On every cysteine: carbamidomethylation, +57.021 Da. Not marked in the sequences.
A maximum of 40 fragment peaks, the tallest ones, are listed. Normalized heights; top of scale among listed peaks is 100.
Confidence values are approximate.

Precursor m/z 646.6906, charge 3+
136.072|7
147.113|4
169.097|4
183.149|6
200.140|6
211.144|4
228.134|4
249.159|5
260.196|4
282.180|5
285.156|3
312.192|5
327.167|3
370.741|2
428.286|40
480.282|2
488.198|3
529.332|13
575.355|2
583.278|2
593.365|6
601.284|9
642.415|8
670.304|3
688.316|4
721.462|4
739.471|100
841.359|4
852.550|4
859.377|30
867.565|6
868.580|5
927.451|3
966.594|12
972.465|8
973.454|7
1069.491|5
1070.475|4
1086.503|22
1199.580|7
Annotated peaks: y1 +K = 147.113 | y2 +L = 260.196 | y4 +PA = 428.286 | y5 +T = 529.332 | y6 +L = 642.415 | y7 +P = 739.471 | y8 +L = 852.550 | y9 +N = 966.594 | b4 = 488.198 | b5 +I = 601.284 | b6 +S = 688.316 | b8 +NG = 859.377 | b9 +L = 972.465 | b10 +N = 1086.503 | b11 +L = 1199.580 | y7-H2O = 721.462 | b5-H2O = 583.278 | b6-H2O = 670.304 | b8-H2O = 841.359 | b10-NH3 = 1069.491 | internal PA = 169.097 | internal LP-CO = 183.149 | internal LN-CO = 200.140 | internal LP = 211.144 | internal LN = 228.134 | internal PAL = 282.180 | internal NGL = 285.156 | internal PLT = 312.192 | internal PLTPA = 480.282 | internal PLTPAL = 593.365
Top hit: KEDDISNGLNLPLTPALK 99%
PTMs: none | Monoisotopic mass: 1937.0470 Da | Intensity explained: 88% | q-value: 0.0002 | Taxon: Sordaria macrospora | Neutral mass: 1937.050 Da | Cleavage: one end was not made by the enzyme | Order not shown by the fragments: K1-D4, N7-G8, P15-A16

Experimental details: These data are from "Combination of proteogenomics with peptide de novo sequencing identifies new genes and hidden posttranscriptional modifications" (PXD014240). Organism: Sordaria macrospora. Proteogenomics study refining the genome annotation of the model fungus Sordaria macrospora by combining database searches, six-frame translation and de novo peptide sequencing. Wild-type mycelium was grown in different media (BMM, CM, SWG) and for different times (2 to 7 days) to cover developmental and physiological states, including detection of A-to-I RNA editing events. Sample details: strain: R19027 (wild type); genotype: wild type; genome: PRJNA391581; material: mycelium; time: 7 days; medium: BMM liquid medium; method: trypsin digestion, pH 8. Digestion was done with trypsin.